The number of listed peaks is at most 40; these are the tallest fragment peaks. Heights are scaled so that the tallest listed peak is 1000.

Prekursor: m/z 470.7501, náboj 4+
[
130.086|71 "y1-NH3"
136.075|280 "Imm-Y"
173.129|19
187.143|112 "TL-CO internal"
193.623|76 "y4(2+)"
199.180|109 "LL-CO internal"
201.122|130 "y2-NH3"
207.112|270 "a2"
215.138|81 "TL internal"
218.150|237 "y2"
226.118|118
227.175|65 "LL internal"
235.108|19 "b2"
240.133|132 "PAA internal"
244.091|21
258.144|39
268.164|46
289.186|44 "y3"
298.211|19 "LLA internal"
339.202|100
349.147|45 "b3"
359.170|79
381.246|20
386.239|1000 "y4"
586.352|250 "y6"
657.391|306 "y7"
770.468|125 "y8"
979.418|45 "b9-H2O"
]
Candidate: AYNFEEAATLLASLPAAK
Assignment confidence: 90%
Modified residues: none
Calculated mass: 1878.9727 Da
Share of listed intensity explained: 89%
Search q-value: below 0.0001
Protein: Large ribosomal subunit protein uL1 (rplA, Q88QP4)
Location: 20-37
Neutral mass: 1878.971 Da
Stretches of unproven order: A1-Y2, F4-L10, S13-L14, A17-K18

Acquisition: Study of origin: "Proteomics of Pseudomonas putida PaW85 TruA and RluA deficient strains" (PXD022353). The biological source of the sample is Pseudomonas putida KT2440. Experimental condition: strain: PaW85 (KT2440 isogenic); material: whole cells; genotype: wild type; medium: M9 glucose + casamino acids; time: mid-log phase. Proteolysis: trypsin. Instrument = LTQ Orbitrap XL.